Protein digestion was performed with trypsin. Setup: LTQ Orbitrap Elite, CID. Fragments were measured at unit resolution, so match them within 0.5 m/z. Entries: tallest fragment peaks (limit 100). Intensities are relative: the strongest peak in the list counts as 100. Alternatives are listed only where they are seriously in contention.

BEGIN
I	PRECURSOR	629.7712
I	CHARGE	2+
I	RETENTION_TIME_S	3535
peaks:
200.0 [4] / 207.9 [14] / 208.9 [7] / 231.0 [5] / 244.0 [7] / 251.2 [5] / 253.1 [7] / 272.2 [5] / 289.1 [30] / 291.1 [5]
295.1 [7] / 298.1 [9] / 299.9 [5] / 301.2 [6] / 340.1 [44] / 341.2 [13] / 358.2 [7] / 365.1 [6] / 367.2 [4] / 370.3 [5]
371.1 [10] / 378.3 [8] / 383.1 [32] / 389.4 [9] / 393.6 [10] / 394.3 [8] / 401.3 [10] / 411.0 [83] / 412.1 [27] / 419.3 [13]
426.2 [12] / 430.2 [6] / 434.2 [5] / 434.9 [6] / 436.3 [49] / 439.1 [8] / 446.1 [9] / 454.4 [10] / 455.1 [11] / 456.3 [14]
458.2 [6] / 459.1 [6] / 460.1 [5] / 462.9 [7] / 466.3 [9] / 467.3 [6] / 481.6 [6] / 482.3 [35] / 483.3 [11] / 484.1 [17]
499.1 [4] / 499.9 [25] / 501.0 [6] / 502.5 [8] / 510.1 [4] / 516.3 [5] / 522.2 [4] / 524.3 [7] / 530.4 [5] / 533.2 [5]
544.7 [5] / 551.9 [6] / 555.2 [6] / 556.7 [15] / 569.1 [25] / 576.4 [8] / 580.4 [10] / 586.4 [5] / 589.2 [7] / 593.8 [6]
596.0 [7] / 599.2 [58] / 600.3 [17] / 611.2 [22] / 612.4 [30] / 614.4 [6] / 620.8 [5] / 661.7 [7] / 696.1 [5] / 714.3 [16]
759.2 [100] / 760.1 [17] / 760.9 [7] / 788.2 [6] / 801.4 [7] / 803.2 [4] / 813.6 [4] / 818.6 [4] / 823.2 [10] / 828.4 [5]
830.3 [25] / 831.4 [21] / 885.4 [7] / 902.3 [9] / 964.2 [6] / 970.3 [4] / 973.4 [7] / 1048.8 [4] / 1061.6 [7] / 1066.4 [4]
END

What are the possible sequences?
ENNAAC(cam)YFNR - almost certain

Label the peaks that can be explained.
289.1: y2
436.3: y3
599.2: y4
759.2: y5
830.3: y6
244.0: b2
823.2: b7
970.3: b8
340.1: b3-18
411.0: b4-18
1066.4: b9-18
600.3: y4 isotope
760.1: y5 isotope